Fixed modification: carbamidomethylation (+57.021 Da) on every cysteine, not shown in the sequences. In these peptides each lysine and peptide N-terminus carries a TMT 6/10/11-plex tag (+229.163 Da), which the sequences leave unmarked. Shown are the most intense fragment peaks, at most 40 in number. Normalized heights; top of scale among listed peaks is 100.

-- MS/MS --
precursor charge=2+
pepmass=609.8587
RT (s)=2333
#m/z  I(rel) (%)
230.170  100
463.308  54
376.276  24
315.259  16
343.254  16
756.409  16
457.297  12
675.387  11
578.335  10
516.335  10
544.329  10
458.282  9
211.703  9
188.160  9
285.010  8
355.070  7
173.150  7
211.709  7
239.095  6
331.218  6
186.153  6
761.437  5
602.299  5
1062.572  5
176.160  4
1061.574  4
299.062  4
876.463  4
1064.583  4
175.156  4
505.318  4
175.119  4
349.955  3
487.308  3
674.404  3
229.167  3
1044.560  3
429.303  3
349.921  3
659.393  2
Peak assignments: 376.276 (y1 +K); 463.308 (y2 +S); 674.404 (y4 +NP); 761.437 (y5 +S); 876.463 (y6 +D); 343.254 (b1 +L); 458.282 (b2 +D); 756.409 (b5 +SNP); 315.259 (a1); 230.170 (cleaved tag)
Rank 1: LDSNPSK, 0.95
Mass error: +0.6 ppm; Share of listed intensity explained: 58%; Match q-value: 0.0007; Species: Mus musculus; Observed mass: 1217.703 Da; Residues the ladder does not order: N4-P5

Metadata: Organism of origin: Mus musculus. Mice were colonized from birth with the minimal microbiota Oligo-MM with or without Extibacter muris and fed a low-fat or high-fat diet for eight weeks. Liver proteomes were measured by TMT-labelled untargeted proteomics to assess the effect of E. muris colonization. Experimental condition: material: liver. enzyme=trypsin. Recorded on Q Exactive HF.